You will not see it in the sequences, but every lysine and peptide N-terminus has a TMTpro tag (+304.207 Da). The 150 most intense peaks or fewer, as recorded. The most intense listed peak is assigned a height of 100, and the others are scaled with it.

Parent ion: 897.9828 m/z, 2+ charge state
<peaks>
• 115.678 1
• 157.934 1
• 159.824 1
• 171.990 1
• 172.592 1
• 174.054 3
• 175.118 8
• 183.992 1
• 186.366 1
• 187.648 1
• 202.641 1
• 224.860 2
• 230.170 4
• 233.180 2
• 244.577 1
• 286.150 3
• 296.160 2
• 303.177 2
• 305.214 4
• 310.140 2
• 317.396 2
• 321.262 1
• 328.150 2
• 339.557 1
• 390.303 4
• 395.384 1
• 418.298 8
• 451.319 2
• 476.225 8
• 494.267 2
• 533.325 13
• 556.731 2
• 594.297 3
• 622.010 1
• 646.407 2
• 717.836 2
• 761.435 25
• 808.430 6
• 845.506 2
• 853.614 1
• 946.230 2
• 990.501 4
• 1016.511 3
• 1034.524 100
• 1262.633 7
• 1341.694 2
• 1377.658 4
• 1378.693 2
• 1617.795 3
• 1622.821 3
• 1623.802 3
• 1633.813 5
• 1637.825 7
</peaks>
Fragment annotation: 175.12 y1, 303.18 y2, 594.30 y4, 808.43 y6, 1034.52 y8, 1262.63 y10, 1377.66 y11, 418.30 b1, 533.33 b2, 646.41 b3, 761.44 b4, 286.15 y2-NH3, 476.23 y3-NH3, 1016.51 y8-H2O, 390.30 a1, 310.14 PET-H2O internal, 328.15 PET internal, 305.21 cleaved tag
Putative IDs:
- LDIDPETITW[+3.9949]QR	90%
Calculated monoisotopic mass: 1793.9484 Da | Mass error: +1.5 ppm | Intensity explained: 74% | Bond coverage: 8 of 11 | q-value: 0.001 | Protein: C-1-tetrahydrofolate synthase, cytoplasmic (Mthfd1, Q922D8) | Species: Mus musculus | Observed mass: 1793.951 Da

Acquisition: Sample from Mus musculus. Sample details: strain: C57BL/6J; genotype: wild type; mixed in run: ages 6, 15, 24 and 30 months. The protease used was trypsin. Instrument of acquisition: Orbitrap Fusion Lumos.